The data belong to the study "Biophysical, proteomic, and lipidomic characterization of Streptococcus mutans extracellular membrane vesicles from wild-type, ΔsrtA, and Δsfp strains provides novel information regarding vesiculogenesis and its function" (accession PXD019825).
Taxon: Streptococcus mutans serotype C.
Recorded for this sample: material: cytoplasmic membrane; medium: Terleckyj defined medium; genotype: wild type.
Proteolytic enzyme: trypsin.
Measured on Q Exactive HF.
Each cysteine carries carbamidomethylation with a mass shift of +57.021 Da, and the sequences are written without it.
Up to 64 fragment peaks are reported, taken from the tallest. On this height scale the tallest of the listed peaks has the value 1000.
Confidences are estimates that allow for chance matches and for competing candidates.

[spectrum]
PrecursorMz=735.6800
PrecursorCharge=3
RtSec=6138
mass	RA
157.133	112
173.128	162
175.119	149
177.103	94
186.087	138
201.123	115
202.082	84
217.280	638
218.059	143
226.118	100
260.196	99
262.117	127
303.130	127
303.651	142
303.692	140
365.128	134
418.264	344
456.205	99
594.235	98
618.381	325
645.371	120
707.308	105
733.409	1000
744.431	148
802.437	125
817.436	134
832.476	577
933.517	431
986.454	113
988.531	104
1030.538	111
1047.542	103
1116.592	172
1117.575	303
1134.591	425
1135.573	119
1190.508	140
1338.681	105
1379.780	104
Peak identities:
y7	733.409
y8	832.476
y9	933.517
y11	1134.591
y4	418.264
y6	618.381
y11-NH3	1117.575
y11-H2O	1116.592
internal-CG	218.059
b2	186.087
internal-CGF	365.128
internal-GFG	262.117
internal-SNT	303.130
y4-NH3(2+)	201.123
y10-NH3	1030.538
b7	707.308
y13	1338.681
y2	260.196
b6	594.235
internal-SN	202.082
Rank 1: ANM[+15.9949]GFGICGFSNTVDSLSAIK
Estimated probability: 99%
Other possibilities: none
PTMs: oxidation on M3
Formula: C94H149N25O32S2
Calculated monoisotopic mass: 2204.0242 Da
Precursor error: -2.7 ppm
Matched intensity: 64%
Bond coverage: 11 of 20
Taxon: Streptococcus mutans